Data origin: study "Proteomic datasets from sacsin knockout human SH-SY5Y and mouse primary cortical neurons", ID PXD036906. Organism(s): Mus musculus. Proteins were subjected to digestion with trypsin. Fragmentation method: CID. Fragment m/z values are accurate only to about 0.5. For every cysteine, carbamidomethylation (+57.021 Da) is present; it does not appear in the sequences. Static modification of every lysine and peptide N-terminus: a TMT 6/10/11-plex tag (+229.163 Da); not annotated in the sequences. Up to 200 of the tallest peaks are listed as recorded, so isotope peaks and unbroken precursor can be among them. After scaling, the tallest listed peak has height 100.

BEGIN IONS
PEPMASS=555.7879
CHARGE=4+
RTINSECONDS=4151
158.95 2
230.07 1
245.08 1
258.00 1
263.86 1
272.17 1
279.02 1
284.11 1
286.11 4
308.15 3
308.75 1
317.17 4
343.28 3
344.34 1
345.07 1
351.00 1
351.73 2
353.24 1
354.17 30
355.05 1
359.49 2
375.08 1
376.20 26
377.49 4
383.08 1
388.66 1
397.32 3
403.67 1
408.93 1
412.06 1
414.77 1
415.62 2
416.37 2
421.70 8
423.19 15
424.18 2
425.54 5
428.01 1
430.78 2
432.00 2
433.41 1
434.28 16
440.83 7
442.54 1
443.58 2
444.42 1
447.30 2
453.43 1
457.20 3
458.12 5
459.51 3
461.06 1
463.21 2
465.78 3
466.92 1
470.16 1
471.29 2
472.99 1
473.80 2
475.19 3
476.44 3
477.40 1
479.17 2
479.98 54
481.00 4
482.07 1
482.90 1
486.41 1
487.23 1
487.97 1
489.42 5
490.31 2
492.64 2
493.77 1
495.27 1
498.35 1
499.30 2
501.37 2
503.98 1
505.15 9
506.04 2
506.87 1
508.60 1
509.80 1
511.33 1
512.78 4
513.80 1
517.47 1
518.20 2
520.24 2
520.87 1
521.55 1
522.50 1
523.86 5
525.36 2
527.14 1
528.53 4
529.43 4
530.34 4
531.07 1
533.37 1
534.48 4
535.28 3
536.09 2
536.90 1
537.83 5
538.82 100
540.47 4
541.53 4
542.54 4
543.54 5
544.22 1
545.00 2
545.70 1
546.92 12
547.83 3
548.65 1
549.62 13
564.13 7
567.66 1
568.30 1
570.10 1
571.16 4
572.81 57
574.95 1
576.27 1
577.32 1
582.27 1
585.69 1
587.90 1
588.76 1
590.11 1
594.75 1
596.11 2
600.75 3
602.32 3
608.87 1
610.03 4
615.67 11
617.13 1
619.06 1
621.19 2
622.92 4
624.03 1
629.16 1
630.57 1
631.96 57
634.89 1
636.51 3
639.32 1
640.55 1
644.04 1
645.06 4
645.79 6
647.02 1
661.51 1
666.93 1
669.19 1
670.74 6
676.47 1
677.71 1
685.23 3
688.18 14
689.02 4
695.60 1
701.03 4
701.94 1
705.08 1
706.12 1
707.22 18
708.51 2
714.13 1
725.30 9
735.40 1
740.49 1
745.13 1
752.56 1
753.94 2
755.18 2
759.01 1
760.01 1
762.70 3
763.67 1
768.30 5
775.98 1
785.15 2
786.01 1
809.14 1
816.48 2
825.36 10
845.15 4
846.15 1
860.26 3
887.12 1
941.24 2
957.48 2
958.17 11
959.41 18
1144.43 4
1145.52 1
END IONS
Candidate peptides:
1) NNINCLWPVSCQEK	0.99
Mods: only the fixed ones; Formula: C90[13C]8H156N24[15N]2O28S2; Theoretical neutral mass: 2219.1233 Da; Error: -0.4 ppm; Bond coverage: 8 of 13; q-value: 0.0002; Protein's organism: Mus musculus; Measured neutral mass: 2219.122 Da
Fragment annotation: [(538.82, "y7++"), (631.96, "y8++"), (572.81, "b7++"), (479.98, "b6++"), (376.20, "y1+"), (423.19, "b5++"), (688.18, "y9++"), (958.17, "b6+"), (825.36, "y11++"), (505.15, "y2+"), (458.12, "b2+"), (768.30, "y10++"), (571.16, "b3+"), (845.15, "b5+"), (1144.43, "b7+"), (685.23, "b4+"), (506.04, "y2+ iso1"), (1145.52, "b7+ iso1"), (846.15, "b5+ iso1")]